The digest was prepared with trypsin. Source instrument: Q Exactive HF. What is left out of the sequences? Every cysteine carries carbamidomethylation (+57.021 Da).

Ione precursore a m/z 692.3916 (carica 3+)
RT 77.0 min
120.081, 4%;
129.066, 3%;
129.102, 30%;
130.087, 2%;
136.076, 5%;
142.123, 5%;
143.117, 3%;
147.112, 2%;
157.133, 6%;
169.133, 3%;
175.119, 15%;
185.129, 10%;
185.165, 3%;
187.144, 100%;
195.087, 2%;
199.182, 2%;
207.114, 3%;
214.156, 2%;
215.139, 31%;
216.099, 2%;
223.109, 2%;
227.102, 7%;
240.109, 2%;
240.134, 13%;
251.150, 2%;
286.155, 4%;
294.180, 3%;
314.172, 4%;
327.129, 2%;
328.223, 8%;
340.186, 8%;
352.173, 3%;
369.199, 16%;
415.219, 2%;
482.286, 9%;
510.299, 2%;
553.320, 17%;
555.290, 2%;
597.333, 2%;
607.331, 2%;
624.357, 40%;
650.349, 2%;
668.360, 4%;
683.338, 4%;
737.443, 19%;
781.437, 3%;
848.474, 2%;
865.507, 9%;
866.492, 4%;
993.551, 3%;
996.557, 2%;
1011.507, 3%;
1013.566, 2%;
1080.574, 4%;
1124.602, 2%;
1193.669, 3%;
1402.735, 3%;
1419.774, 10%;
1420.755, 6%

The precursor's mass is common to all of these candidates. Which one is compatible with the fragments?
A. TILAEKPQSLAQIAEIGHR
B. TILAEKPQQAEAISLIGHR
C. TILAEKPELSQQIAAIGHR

TILAEKPELSQQIAAIGHR, labeled C. Totals of matched b and y ions: 6 for A, 6 for B and 14 for C.

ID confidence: very strong
Peak assignments: y1 +R at 175.119 | y3 +GH at 369.199 | y4 +I at 482.286 | y5 +A at 553.320 | y6 +A at 624.357 | y7 +I at 737.443 | y8 +Q at 865.507 | y9 +Q at 993.551 | y10 +S at 1080.574 | y11 +L at 1193.669 | y11^2+ at 597.333 | y13 +PE at 1419.774 | b2 +TI at 215.139 | b3 +L at 328.223 | y3-17 at 352.173 | y6-17 at 607.331 | y8-17 at 848.474 | y13-17 at 1402.735 | b5-18 at 510.299 | a2 at 187.144 | int(LA-28) at 157.133 | int(LA) at 185.129 | int(GH) at 195.087 | int(SQ) at 216.099 | int(PE) at 227.102 | int(LAE) at 314.172 | int(PEL) at 340.186 | int(PELSQQ) at 683.338